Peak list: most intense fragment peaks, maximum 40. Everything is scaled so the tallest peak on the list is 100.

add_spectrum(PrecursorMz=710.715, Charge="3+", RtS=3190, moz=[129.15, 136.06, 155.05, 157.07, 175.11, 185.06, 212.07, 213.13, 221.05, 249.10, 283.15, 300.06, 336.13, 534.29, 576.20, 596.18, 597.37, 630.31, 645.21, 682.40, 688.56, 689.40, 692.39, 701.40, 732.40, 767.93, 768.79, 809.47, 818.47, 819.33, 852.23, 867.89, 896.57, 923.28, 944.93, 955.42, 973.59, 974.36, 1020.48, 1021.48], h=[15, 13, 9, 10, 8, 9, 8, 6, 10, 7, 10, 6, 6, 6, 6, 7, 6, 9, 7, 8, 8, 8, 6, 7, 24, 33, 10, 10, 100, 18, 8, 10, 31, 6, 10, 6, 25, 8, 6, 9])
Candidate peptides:
- ALGPGVTASSSPSALYSPVGRR: 0.99
Modified residues: none
Explained intensity: 63%
From protein: Nuclear pore complex protein Nup133 (XELAEV_18018579mg, A0A974DD84)
Protein positions: 27-48
Observed mass: 2129.123 Da
Stretches of unproven order: A1-L2, S11-Y16, S17-R21
What each peak is: 175.11 -> y1, 336.13 -> y6^2+, 645.21 -> y12^2+, 732.40 -> y14^2+, 767.93 -> y15^2+, 818.47 -> y16^2+, 867.89 -> y17^2+, 896.57 -> y18^2+, 944.93 -> y19^2+, 630.31 -> y19^3+, 973.59 -> y20^2+, 185.06 -> b2, 596.18 -> b7, 809.47 -> y16-H2O^2+, 157.07 -> a2 or y1-H2O, 1021.48 -> y21-H2O^2+ or y21-NH3^2+, 136.06 -> immonium Y

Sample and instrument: Derived from Xenopus laevis. The peptides come from proteins digested with trypsin. Acquisition: HCD on Orbitrap Fusion. Low-resolution MS/MS; allow 0.5 m/z on fragment masses.